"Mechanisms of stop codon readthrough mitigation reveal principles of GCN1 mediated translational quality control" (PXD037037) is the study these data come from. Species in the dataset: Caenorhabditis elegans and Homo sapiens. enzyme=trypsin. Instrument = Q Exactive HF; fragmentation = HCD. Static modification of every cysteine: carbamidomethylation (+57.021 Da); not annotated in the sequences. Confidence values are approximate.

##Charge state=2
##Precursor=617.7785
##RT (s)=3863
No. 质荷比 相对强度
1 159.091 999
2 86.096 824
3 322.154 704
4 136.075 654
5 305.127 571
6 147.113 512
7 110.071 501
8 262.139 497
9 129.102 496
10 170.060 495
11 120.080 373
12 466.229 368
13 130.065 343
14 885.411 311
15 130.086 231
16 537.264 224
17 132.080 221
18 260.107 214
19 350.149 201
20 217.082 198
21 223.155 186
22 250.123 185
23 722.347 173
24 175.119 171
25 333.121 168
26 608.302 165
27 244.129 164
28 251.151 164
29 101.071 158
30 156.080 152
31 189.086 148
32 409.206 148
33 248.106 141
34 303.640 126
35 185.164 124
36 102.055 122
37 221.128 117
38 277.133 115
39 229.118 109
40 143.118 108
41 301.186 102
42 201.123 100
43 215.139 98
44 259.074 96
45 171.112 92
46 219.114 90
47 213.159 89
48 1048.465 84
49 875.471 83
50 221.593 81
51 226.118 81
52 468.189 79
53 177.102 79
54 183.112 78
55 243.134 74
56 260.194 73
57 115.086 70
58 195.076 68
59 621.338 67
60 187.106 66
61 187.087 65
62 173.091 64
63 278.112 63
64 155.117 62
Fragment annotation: y1 +K = 147.113, y2 +N[Deamidated] = 262.139, y3 +F = 409.206, y4 +G = 466.229, y5 +A = 537.264, y6 +A = 608.302, y7 +N = 722.347, y8 +Y = 885.411, y9 +Y = 1048.465, b2 +WY = 350.149, y1-H2O = 129.102, y1-NH3 = 130.086, y2-H2O = 244.129, a2 = 322.154, int. YN = 278.112, imm F = 120.080, imm Y = 136.075, imm W = 159.091
Possible peptides: {"WYYNAAGFN[Deamidated]K": "99%"}
Modifications: deamidation on N9; Molecular formula: C60H75N13O16; Precursor mass error: -2.4 ppm; Explained intensity: 46%; Backbone bonds with an ion: 9 of 9; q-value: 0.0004; From protein: Cytochrome b-c1 complex subunit 7 (UQCRB, P14927); Organism: Homo sapiens; Neutral mass: 1233.542 Da; Order not shown by the fragments: none